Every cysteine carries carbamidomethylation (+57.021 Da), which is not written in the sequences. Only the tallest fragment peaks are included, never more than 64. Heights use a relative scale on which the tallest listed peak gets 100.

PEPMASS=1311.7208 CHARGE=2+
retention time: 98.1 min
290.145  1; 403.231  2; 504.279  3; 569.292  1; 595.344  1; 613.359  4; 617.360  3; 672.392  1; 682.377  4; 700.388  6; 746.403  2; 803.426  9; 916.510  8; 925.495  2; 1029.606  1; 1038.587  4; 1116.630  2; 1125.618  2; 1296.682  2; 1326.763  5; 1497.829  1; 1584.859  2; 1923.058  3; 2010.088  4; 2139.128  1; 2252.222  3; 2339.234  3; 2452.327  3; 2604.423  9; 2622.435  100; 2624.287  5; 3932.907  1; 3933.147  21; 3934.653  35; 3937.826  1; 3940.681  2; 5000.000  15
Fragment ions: 290.145 = y2, 403.231 = y3, 504.279 = y4, 617.360 = y5, 746.403 = y6, 803.426 = y7, 916.510 = y8, 1029.606 = y9, 1116.630 = y10, 1326.763 = y12, 1497.829 = y14, 1584.859 = y15, 1923.058 = y18, 2010.088 = y19, 2139.128 = y20, 2252.222 = y21, 2339.234 = y22, 2452.327 = y23, 613.359 = b6, 700.388 = b7, 925.495 = b9, 1038.587 = b10, 1125.618 = b11, 1296.682 = b13, 595.344 = b6-H2O, 682.377 = b7-H2O, 672.392 = a7, 2622.435 = prec
Sequences that fit:
* VALSLESPQLSGNPLSIIGELTIDR (firm, 99%)
Molecular formula: C115H196N30O39; Precursor mass error: -0.2 ppm; Explained intensity: 66%; Bonds covered: 19 of 24; Order taken from the database: V1-A2, P8-Q9, G12-N13, P14-L15, D24-R25

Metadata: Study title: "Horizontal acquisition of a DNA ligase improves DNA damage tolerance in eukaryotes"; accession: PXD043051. Species: Adineta vaga. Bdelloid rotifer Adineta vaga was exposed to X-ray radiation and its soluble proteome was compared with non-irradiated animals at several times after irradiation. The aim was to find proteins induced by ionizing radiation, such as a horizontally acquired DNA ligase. Conditions of this sample: material: whole animal soluble protein extract. enzyme=trypsin. Acquired on timsTOF Pro.